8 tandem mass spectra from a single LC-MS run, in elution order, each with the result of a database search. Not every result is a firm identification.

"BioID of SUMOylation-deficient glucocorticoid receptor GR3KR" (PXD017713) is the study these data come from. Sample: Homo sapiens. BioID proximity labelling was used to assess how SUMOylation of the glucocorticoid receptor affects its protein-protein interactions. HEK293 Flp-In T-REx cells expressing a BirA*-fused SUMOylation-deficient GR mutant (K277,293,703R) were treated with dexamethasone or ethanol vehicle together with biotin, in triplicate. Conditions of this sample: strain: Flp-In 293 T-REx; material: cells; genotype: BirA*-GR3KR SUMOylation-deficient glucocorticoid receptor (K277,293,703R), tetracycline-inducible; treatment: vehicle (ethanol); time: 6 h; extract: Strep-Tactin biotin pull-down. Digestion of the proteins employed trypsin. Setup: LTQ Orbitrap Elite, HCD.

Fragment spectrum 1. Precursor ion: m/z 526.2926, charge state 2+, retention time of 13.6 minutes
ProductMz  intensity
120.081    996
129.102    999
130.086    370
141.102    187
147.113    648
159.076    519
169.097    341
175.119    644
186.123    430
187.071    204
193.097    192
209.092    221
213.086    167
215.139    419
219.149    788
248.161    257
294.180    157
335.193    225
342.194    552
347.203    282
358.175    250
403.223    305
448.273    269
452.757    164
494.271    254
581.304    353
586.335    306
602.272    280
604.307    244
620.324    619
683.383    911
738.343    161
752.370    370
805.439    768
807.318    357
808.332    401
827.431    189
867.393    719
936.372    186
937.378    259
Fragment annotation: imm. F 120.081, y1-H2O 129.102, y1-NH3 130.086, y1 147.113, a2 219.149, y2 248.161, y3 335.193, y7++ 403.223, y4 448.273, y8++ 452.757, b5 604.307, y6 620.324, y7 805.439
Candidates, best first:
#1 FVK(cam)GDISTK (70%)
#2 another sequence or form (30%)
Precursor neutral mass: 1050.571 Da

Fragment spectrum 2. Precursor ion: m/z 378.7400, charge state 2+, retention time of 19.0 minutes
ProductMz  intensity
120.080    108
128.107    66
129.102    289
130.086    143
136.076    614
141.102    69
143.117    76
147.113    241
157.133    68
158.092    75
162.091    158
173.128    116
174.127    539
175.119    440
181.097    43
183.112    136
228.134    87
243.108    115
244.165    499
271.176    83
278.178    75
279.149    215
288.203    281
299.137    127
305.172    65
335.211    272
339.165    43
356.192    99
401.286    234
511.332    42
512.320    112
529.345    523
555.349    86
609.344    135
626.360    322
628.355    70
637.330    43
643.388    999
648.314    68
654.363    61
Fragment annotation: a2 143.117, y1-NH3 158.092, y1 175.119, b3 228.134, y2-NH3 271.176, y2 288.203, b4-NH3 339.165, b4 356.192, y3 401.286, y4-H2O 511.332, y4-NH3 512.320, y4 529.345
Candidates, best first:
#1 GLGQLIR (55%)
#2 NIAGLIR (10%)
#3 another sequence or form (35%)
More than one sequence is compatible with the scan.
Precursor neutral mass: 755.465 Da

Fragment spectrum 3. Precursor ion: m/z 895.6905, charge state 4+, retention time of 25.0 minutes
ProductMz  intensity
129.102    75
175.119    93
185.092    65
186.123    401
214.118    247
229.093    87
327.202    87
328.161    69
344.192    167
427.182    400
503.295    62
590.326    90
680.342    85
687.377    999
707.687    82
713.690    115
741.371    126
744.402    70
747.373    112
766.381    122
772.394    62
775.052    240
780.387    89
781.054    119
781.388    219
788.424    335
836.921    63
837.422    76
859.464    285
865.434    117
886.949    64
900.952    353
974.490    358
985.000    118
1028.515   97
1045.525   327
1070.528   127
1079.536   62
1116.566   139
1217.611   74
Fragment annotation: y1 175.119, internal PS 185.092, a2 186.123, b2 214.118, b3 327.202, y7++ 344.192, y5 503.295, y6 590.326, y7 687.377, a7 744.402, b7 772.394, y17-H2O++ 780.387, y25+++ 781.054, y25+++ isotope 781.388, y8 788.424, y9 859.464, y10 974.490, y11 1045.525, y12 1116.566, y13 1217.611
Candidates, best first:
#1 NVLSDSRPAMAPGSSH(cam)LGAPASTTTAADATPSGSLAR (25%)
#2 another sequence or form (75%)
Precursor neutral mass: 3578.733 Da

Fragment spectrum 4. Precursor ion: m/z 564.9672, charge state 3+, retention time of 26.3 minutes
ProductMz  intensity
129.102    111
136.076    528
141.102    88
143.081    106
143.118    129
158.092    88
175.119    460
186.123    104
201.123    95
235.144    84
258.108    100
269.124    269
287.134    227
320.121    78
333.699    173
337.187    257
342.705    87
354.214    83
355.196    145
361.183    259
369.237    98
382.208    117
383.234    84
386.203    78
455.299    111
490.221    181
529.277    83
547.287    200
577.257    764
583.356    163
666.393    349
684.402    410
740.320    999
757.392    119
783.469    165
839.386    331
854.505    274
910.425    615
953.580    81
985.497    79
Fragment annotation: imm. Y 136.076, b2-H2O++ 141.102, y1-NH3 158.092, y1 175.119, b1 186.123, internal TV 201.123, b6-H2O++ 333.699, b6++ 342.705, y3 361.183, b7-H2O++ 383.234, internal GVQT 386.203, b4 455.299, y4 490.221, y5 577.257, b5 583.356, b6-H2O 666.393, b6 684.402, y6 740.320, b7 783.469, y7 839.386, b8 854.505, y8 910.425, b9 953.580
Candidates, best first:
#1 (cam)-KLGVQTVAVYSEADR (85%)
#2 another sequence or form (15%)
Elemental formula: C73H121N21O25; Calculated mass: 1691.8842 Da; Error: -2.6 ppm; Share of listed intensity explained: 74%; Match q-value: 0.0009; Precursor neutral mass: 1691.880 Da; Residues whose order the peaks leave open: L2-V4, A13-D14

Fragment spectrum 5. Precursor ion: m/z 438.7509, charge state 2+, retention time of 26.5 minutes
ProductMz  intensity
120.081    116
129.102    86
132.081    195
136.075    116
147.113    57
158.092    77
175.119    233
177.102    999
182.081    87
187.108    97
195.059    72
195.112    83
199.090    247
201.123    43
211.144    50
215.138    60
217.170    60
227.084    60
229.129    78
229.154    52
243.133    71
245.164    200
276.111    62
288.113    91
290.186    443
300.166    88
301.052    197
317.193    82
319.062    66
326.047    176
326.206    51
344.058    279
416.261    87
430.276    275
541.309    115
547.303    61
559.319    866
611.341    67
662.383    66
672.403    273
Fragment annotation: imm. F 120.081, y1-NH3 158.092, y1 175.119, a1 177.102, internal IE-CO 215.138, y2-NH3 229.129, internal IE 243.133, a2 290.186, y3 317.193, y4 430.276, y5-H2O 541.309, y5 559.319, y6 672.403
Candidates, best first:
#1 (cam)-FIEIAAR (85%)
#2 another sequence or form (15%)
Elemental formula: C40H65N11O11; Calculated mass: 875.4865 Da; Error: +0.8 ppm; Share of listed intensity explained: 57%; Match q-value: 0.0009; Precursor neutral mass: 875.487 Da; Residues whose order the peaks leave open: none

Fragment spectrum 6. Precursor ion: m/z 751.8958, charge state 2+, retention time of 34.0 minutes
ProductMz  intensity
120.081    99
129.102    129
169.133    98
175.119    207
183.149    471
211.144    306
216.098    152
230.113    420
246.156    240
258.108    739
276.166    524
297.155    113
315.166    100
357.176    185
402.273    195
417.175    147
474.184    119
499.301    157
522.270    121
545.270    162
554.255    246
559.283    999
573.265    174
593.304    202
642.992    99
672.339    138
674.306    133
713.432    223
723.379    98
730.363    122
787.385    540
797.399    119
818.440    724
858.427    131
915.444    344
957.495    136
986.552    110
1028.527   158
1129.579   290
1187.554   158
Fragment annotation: imm. F 120.081, y1-H2O 129.102, a2 230.113, b2 258.108, internal VNT-H2O 297.155, internal VNT 315.166, b3 357.176, y4 402.273, internal PGFD 417.175, b5-H2O 554.255, internal PGFDGV 573.265, y8 818.440, y11-NH3 1129.579
Candidates, best first:
#1 (cam)-AEVNTIPGFDGVVK (40%)
#2 another sequence or form (60%)
Precursor neutral mass: 1501.777 Da

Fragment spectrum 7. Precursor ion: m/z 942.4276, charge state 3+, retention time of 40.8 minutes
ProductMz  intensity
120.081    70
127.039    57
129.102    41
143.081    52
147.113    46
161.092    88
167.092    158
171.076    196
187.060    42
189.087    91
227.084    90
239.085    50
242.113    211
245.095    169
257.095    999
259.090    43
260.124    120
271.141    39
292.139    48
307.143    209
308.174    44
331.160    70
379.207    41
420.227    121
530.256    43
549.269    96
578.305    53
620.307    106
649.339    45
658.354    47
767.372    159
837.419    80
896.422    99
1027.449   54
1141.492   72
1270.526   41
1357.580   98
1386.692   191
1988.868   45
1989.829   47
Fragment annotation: imm. F 120.081, y1-H2O 129.102, internal AA 143.081, y1 147.113, a2 161.092, b2-H2O 171.076, b2 189.087, b3-H2O 242.113, b3 260.124, internal AAQ 271.141, internal H(cam)P 292.139, y2 307.143, b4 331.160, internal AIH(cam) 379.207, y3 420.227, b6 530.256, y4 549.269, y5 620.307, y6 767.372, b8 837.419, y7 896.422, y8 1027.449, y9 1141.492, y11 1357.580, y17 1988.868
Candidates, best first:
#1 TSAAQAIH(cam)PGC(cam)GFLSENMEFAELC(cam)K (75%)
#2 another sequence or form (25%)
Precursor neutral mass: 2824.261 Da

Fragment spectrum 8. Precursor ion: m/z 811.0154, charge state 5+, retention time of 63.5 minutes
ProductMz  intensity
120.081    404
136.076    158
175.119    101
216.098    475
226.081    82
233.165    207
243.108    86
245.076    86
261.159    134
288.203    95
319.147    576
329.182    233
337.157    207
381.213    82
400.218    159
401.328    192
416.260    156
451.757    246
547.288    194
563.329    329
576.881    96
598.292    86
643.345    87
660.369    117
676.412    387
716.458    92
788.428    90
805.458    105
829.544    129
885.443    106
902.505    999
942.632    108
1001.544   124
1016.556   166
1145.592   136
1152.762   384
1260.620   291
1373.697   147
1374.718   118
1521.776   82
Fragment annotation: imm. F 120.081, y1 175.119, b2 216.098, internal FL-CO 233.165, internal QN 243.108, internal DE 245.076, internal FL 261.159, y2 288.203, b3 329.182, b4 400.218, y3 416.260, y7++ 451.757, b5 547.288, y4 563.329, b6-NH3 643.345, b6 660.369, y5 676.412, b7 788.428, y6 805.458, b8-NH3 885.443, y7 902.505, b9 1001.544, y8 1016.556, y9 1145.592, y10 1260.620, y11 1373.697
Candidates, best first:
#1 TNIAFLQNVLNNQQFLAGTVDTQFIDENPELFQLR (99%)
Elemental formula: C182H280N48O57; Calculated mass: 4050.0487 Da; Error: -2.0 ppm; Share of listed intensity explained: 70%; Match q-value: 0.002; Precursor neutral mass: 4050.041 Da; Residues whose order the peaks leave open: T1-N2, N8-V9, L10-F24